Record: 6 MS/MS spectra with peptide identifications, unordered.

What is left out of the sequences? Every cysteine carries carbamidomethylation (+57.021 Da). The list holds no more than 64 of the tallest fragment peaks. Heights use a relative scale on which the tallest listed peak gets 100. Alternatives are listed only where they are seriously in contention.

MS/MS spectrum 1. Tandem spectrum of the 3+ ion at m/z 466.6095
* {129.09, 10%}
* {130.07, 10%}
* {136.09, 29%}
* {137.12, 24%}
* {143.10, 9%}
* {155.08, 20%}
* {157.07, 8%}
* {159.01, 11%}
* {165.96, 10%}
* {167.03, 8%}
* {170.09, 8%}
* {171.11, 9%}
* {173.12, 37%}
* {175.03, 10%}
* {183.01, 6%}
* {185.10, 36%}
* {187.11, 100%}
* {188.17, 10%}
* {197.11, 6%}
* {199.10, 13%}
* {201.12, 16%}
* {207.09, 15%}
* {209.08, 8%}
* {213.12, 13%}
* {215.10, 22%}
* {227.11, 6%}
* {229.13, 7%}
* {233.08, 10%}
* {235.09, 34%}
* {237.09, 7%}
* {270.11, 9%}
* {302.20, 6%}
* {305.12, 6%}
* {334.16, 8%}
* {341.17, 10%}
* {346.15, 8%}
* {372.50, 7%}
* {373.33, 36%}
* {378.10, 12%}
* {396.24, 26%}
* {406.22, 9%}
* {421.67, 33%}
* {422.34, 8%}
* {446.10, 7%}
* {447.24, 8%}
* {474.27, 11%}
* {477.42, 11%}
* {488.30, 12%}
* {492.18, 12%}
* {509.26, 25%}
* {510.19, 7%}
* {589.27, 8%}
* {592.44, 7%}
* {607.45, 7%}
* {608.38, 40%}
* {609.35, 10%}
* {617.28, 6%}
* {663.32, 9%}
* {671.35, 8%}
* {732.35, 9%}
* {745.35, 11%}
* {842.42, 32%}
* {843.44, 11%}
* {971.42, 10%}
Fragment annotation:
mz,ion
185.10,y1 +R[Label:13C(6)15N(4)]
396.24,y3 +PN
509.26,y4 +I
608.38,y5 +V
745.35,y6 +H
373.33,y6(2+)
842.42,y7 +P
421.67,y7(2+)
971.42,y8 +E
592.44,y10(2+) +IV
215.10,b2 +TL
607.45,b11(2+)
477.42,y8-H2O(2+)
197.11,b2-H2O
187.11,a2
510.19,y4+i
609.35,y5+i
843.44,y7+i
Interpretation: TLIVEPHVIPNR[Label:13C(6)15N(4)], almost certain

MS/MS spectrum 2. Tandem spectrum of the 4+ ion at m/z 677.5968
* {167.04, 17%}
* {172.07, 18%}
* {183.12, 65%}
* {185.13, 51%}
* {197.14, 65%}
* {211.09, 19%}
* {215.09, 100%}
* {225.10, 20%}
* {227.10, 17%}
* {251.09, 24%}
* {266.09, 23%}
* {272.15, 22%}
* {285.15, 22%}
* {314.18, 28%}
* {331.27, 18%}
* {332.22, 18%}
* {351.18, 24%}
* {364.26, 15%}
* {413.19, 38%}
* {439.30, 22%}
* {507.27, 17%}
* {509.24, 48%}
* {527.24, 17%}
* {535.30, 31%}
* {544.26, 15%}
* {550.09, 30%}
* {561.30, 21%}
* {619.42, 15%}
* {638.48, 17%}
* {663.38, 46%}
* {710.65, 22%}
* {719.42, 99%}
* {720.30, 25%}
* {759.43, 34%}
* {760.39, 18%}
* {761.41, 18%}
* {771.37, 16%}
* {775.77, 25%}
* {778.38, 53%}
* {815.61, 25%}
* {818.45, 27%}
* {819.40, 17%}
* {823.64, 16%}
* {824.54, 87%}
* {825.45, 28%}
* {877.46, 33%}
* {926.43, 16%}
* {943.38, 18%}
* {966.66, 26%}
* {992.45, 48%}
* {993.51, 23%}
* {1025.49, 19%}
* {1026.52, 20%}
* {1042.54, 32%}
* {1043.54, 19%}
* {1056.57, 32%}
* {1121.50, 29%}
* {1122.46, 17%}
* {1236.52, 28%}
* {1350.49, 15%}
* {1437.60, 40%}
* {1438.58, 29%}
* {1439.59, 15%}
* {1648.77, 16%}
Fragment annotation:
mz,ion
185.13,y1 +R[Label:13C(6)15N(4)]
314.18,y2 +E
413.19,y3 +V
663.38,y5 +NK[Label:13C(6)15N(2)]
332.22,y5(2+)
778.38,y6 +D
877.46,y7 +V
439.30,y7(2+)
992.45,y8 +D
1121.50,y9 +E
561.30,y9(2+)
1236.52,y10 +D
1350.49,y11 +N
1437.60,y12 +S
719.42,y12(2+)
775.77,y13(2+) +I
824.54,y14(2+) +P
550.09,y14(3+)
527.24,b5
167.04,y1-H2O
1025.49,y18-H2O(2+)
225.10,b2-H2O
509.24,b5-H2O
759.43,b7-H2O
943.38,b9-H2O
1042.54,b10-H2O
215.09,a2
272.15,a3
760.39,b7-H2O+i
993.51,y8+i
1122.46,y9+i
1438.58,y12+i
Interpretation: EIGNLLHPSVPISNDEDVDNK[Label:13C(6)15N(2)]VER[Label:13C(6)15N(4)], almost certain

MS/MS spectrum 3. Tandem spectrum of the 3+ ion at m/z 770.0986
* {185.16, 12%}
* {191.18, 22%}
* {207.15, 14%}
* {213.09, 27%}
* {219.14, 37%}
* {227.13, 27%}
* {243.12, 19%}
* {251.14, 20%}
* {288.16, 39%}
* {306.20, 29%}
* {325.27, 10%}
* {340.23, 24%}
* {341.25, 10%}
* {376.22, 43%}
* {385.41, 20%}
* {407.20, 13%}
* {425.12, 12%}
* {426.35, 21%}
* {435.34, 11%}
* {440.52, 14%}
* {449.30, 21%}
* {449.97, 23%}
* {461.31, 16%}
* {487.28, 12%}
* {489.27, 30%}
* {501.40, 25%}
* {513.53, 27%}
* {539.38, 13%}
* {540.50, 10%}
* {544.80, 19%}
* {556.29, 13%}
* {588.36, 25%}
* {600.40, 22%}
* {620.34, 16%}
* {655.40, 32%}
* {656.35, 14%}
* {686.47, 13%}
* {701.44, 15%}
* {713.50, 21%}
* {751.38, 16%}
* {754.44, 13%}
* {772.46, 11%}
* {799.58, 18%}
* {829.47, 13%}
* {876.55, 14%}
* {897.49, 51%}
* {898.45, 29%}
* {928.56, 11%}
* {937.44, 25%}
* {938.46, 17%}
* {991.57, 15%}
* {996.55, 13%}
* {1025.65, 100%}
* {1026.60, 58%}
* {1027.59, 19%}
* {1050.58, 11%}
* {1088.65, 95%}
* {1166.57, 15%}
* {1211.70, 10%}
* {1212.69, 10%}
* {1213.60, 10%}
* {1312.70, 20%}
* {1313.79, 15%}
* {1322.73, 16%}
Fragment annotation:
mz,ion
325.27,y3 +AVK[Label:13C(6)15N(2)]
426.35,y4 +T
539.38,y5 +L
686.47,y6 +F
799.58,y7 +L
928.56,y8 +E
1025.65,y9 +P
513.53,y9(2+)
1211.70,y11 +SV
1312.70,y12 +T
251.14,b2 +IH
556.29,b5 +GFT
655.40,b6 +V
385.41,b7(2+) +N
897.49,b8 +Q
449.30,b8(2+)
996.55,b9 +V
751.38,b7-H2O
656.35,b6+i
898.45,b8+i
1026.60,y9+i
1313.79,y12+i
Interpretation: IHGFTVNQVTSVPELFLTAVK[Label:13C(6)15N(2)], almost certain

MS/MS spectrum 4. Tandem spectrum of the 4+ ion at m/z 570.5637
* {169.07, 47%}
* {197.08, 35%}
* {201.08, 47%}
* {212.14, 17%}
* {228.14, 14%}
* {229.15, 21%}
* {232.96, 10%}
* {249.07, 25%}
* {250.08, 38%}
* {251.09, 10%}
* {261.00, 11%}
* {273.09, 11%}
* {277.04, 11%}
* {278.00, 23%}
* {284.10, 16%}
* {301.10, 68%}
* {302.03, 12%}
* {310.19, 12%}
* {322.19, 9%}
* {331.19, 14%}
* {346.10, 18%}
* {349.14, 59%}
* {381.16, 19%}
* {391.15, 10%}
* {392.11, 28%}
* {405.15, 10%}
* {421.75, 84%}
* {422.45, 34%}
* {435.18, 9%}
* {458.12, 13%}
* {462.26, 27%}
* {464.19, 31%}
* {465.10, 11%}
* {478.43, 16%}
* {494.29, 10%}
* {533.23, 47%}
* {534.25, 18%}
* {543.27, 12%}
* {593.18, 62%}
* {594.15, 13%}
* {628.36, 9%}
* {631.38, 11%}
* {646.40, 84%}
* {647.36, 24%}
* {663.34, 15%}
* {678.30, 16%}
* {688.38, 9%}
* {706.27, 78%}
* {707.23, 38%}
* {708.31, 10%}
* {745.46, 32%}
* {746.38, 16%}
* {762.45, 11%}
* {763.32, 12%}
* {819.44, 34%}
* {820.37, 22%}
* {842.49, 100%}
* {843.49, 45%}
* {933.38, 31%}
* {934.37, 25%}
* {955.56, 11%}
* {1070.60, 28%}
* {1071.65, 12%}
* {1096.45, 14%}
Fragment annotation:
mz,ion
212.14,y2 +GK[Label:13C(6)15N(2)]
349.14,y3 +H
462.26,y4 +I
533.23,y5 +A
646.40,y6 +L
745.46,y7 +V
842.49,y8 +P
421.75,y8(2+)
955.56,y9 +L
478.43,y9(2+)
1070.60,y10 +D
301.10,b2 +YH
464.19,b3 +Y
593.18,b4 +E
706.27,b5 +L
819.44,b6 +L
933.38,b7 +N
1096.45,b8 +Y
331.19,y3-H2O
628.36,y6-H2O
273.09,a2
678.30,a5
465.10,b3+i
534.25,y5+i
594.15,b4+i
647.36,y6+i
707.23,b5+i
746.38,y7+i
820.37,b6+i
843.49,y8+i
1071.65,y10+i
Interpretation: YHYELLNYIDLPVLAIHGK[Label:13C(6)15N(2)], almost certain

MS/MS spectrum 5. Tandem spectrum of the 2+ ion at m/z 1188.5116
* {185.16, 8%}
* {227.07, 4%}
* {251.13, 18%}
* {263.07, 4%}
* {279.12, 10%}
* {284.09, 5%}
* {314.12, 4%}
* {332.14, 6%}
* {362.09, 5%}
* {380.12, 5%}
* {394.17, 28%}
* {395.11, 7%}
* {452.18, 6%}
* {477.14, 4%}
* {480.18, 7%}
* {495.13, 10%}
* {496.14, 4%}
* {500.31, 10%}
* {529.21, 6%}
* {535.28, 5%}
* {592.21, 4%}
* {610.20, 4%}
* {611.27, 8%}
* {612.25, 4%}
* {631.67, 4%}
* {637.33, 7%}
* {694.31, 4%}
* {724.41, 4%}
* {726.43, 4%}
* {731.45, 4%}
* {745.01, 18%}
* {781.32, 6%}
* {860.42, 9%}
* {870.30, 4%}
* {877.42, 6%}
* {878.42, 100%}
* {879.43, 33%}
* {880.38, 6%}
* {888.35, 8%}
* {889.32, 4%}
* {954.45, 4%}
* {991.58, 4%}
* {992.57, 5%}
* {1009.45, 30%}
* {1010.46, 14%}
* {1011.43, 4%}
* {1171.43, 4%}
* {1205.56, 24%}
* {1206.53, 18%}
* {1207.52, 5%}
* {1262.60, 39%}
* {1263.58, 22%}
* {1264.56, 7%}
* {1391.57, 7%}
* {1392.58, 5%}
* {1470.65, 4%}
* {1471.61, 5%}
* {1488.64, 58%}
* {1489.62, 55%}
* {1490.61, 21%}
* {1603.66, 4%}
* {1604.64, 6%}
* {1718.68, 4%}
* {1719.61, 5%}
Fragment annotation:
mz,ion
185.16,y1 +R[Label:13C(6)15N(4)]
314.12,y2 +E
500.31,y4 +SV
637.33,y5 +H
724.41,y6 +S
781.32,y7 +G
878.42,y8 +P
1009.45,y9 +M
1205.56,y11 +PV
1262.60,y12 +G
1391.57,y13 +E
1488.64,y14 +P
745.01,y14(2+)
1603.66,y15 +D
1718.68,y16 +D
279.12,b2 +MF
394.17,b3 +D
888.35,b7
1171.43,b10 +PEG
1471.61,y14-NH3
870.30,b7-H2O
251.13,a2
529.21,a4
395.11,b3+i
879.43,y8+i
889.32,b7+i
1010.46,y9+i
1206.53,y11+i
1263.58,y12+i
1392.58,y13+i
1489.62,y14+i
1719.61,y16+i
Interpretation: MFDYTDDPEGPVMPGSHSVER[Label:13C(6)15N(4)], almost certain

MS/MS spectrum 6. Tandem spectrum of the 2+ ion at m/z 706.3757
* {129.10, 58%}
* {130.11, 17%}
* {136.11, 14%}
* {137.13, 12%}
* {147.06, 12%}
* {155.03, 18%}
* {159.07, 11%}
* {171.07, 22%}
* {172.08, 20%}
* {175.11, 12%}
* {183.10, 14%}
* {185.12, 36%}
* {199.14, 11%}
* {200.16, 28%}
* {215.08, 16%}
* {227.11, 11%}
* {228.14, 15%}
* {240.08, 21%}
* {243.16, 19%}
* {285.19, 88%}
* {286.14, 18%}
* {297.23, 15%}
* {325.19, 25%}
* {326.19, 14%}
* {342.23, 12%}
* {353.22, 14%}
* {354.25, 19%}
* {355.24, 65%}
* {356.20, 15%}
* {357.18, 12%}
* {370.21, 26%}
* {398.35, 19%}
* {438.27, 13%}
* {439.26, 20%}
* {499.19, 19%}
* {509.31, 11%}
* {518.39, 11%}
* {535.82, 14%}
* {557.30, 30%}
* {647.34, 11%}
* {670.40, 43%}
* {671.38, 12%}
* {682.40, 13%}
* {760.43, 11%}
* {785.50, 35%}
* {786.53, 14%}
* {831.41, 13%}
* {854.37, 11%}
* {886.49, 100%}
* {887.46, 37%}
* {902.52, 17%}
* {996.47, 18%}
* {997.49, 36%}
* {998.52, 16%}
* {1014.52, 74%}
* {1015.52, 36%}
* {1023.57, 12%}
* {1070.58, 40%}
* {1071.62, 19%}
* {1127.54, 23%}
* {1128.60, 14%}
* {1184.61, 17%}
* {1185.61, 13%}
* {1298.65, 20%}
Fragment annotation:
mz,ion
185.12,y1 +R[Label:13C(6)15N(4)]
355.24,y3 +GL
557.30,y5 +SD
670.40,y6 +L
785.50,y7 +D
886.49,y8 +T
1014.52,y9 +Q
1127.54,y10 +L
1298.65,y12 +GN
171.07,b2 +IG
285.19,b3 +N
398.35,b4 +L
996.47,y9-H2O
997.49,y9-NH3
509.31,b5-NH3
370.21,a4
356.20,y3+i
671.38,y6+i
786.53,y7+i
887.46,y8+i
998.52,y9-NH3+i
1015.52,y9+i
1128.60,y10+i
Interpretation: IGNLQTDLSDGLR[Label:13C(6)15N(4)], almost certain

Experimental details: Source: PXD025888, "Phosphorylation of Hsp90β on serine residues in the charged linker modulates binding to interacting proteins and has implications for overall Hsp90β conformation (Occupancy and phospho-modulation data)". This sample is of Homo sapiens origin. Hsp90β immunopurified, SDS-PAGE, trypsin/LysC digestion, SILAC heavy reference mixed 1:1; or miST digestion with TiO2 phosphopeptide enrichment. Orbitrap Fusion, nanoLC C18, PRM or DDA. MS used: Orbitrap Fusion. MS2 resolution: low (0.5 m/z tolerance).